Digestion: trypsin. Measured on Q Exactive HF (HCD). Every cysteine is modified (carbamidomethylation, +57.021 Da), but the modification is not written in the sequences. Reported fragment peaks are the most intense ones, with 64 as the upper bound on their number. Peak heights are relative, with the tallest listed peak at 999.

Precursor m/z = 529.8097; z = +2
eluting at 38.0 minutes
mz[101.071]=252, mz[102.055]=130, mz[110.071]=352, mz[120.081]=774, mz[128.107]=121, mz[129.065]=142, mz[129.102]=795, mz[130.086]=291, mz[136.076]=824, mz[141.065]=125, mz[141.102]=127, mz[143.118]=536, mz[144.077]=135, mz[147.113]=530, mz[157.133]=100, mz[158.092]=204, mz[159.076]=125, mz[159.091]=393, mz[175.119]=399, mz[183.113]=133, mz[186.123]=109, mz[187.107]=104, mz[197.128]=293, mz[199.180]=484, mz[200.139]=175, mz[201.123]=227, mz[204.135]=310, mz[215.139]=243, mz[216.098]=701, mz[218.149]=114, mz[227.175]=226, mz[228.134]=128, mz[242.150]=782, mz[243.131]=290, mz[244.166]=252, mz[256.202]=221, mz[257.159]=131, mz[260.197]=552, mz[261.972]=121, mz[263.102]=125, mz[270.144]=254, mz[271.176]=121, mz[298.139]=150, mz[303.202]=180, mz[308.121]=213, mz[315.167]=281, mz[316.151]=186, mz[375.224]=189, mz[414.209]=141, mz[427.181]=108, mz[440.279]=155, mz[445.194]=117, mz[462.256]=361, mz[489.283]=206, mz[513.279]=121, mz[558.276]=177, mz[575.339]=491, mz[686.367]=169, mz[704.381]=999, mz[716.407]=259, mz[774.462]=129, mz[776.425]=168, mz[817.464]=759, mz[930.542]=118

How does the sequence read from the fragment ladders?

Precursor m/z 529.8097 at 2+ works out to 1057.605 Da neutral mass.

Series: y; read from: C-terminus; start: water plus a proton (19.018):
y1 147.113: +128.095 = K
y2 260.197: +113.084 = L/I
y3 375.224: +115.027 = D
y4 462.256: +87.032 = S
y5 575.339: +113.083 = L/I
y6 704.381: +129.042 = E
y7 817.464: +113.083 = L/I
y8 930.542: +113.078 = L/I
Last y ion to MH+: 128.07 = a gap, perhaps Q, or A + G

b ions read from the N-terminal end; the starting point is a proton (1.007):
b? 129.065: +128.058 = a gap, perhaps Q, or A + G
b? 242.150: +113.085 = L/I

These steps get as far as {128.058}LLELSDLK, leaving the gaps open. Read L as L or I.

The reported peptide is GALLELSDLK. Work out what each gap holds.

The gap of 128.058 is GA, calculated 128.059.
Calculated mass 1057.602 Da; observed 1057.605 Da.

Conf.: 0.99
Peak annotations:
147.11 → y1
260.20 → y2
375.22 → y3
462.26 → y4
575.34 → y5
704.38 → y6
817.46 → y7
930.54 → y8
129.07 → b2
242.15 → b3
129.10 → y1-H2O
130.09 → y1-NH3
686.37 → y6-H2O
101.07 → a2
298.14 → LSD-H2O internal
316.15 → LSD internal
445.19 → ELSD internal
102.06 → immonium E